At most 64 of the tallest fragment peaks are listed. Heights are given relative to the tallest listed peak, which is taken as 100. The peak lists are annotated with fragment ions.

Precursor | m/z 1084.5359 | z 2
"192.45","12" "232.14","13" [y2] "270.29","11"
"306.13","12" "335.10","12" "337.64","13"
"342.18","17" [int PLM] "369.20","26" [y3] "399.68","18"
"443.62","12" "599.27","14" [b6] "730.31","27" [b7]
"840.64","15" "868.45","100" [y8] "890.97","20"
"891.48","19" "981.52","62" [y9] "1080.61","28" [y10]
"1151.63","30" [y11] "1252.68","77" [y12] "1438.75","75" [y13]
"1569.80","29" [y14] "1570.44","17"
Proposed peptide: DASDPLMWTAVIGTNNIHGR (very likely, 90%)
Modified residues: none
Chemical formula: C93H146N28O30S
Calculated mass: 2167.0480 Da
Precursor error: +4.2 ppm
Share of listed intensity explained: 76%
Backbone bonds with an ion: 9 of 19
Source protein: Transmembrane protease serine 12 (TMPRSS12, Q86WS5)
Neutral mass: 2167.057 Da
Residues whose order the peaks leave open: D1-L6, G13-I17, G19-R20

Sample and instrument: Sample source (organism): Homo sapiens. Digestion protease: trypsin. The fragmentation method was HCD.